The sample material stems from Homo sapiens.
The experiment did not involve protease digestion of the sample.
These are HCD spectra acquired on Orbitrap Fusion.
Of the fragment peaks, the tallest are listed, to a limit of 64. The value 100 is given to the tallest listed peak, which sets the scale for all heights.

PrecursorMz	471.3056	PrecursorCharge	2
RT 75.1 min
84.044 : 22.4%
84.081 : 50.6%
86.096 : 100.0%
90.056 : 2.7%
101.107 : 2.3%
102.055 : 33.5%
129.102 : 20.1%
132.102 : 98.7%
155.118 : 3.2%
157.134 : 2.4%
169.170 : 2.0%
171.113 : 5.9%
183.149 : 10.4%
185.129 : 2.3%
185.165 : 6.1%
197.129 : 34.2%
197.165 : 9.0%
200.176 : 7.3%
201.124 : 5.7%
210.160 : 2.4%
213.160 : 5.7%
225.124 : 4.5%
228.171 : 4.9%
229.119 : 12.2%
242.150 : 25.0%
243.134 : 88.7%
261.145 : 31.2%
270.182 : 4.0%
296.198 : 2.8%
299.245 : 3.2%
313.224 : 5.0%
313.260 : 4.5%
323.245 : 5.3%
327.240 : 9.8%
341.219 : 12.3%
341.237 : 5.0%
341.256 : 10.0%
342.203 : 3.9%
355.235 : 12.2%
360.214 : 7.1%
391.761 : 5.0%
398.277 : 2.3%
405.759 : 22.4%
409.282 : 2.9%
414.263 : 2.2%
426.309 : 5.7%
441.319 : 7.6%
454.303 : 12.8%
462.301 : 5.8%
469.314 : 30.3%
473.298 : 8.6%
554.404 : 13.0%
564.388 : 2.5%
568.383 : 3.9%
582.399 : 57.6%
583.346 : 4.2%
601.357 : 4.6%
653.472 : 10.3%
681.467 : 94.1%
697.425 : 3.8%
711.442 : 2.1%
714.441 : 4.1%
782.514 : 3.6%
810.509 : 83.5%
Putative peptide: KVLGALVEL (99%)
PTMs: none
Precursor error: +1.0 ppm
Matched intensity: 86%
Bonds covered: 7 of 8
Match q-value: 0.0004
Organism: Homo sapiens
Neutral mass: 940.597 Da
Residues whose order the peaks leave open: K1-V2
What each peak is:
ion	m/z
E-H2O immonium	84.04
K-NH3 immonium	84.08
L/I immonium	86.10
a1	101.11
E immonium	102.06
y1	132.10
int. AL-CO	157.13
int. LG	171.11
int. AL	185.13
int. VL-CO	185.17
a2	200.18
int. VE-CO	201.12
b2-H2O	210.16
int. VL	213.16
b2	228.17
int. VE	229.12
int. LGA	242.15
y2-H2O	243.13
y2	261.15
int. VLG	270.18
a3	313.26
b3-H2O	323.25
int. VLGA	341.22
b7++	341.24
b3	341.26
y3-H2O	342.20
int. LGAL	355.24
y3	360.21
b4	398.28
b8++	405.76
a5	441.32
precursor-H2O++	462.30
b5	469.31
y4	473.30
a6	554.40
b6-H2O	564.39
b6	582.40
y6-H2O	583.35
y6	601.36
a7	653.47
b7	681.47
y7	714.44
a8	782.51
b8	810.51